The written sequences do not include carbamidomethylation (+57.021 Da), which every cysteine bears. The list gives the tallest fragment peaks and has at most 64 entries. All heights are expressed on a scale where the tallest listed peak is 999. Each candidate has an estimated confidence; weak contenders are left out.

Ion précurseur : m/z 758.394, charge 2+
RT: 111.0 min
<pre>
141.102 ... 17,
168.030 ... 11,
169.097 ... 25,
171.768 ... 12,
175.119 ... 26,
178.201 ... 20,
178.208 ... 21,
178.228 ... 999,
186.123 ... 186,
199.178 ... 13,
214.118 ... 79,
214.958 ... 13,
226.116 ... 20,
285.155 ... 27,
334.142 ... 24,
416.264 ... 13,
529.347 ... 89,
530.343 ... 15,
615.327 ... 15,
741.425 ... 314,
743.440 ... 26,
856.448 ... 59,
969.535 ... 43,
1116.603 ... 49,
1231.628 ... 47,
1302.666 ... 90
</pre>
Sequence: NVADFIDPDILQR (99%)
Modified residues: none; Chemical formula: C67H106N18O22; Theoretical neutral mass: 1514.7729 Da; Explained intensity: 46%; Precursor neutral mass: 1514.773 Da; Termini: one end was not made by the enzyme; Residues whose order the peaks leave open: N1-V2, P8-D9, L11-Q12
Fragment annotation: 175.119 [y1] | 186.123 [a2] | 214.118 [b2] | 285.155 [b3] | 334.142 [ADF internal] | 416.264 [y3] | 529.347 [y4] | 741.425 [y6] | 856.448 [y7] | 969.535 [y8] | 1116.603 [y9] | 1231.628 [y10] | 1302.666 [y11]

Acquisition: This one is from Arabidopsis thaliana. The sample: strain: Col-0; method: IP-MS, 140 min gradient, Orbitrap. The proteins were cleaved with trypsin. Fragmentation by HCD.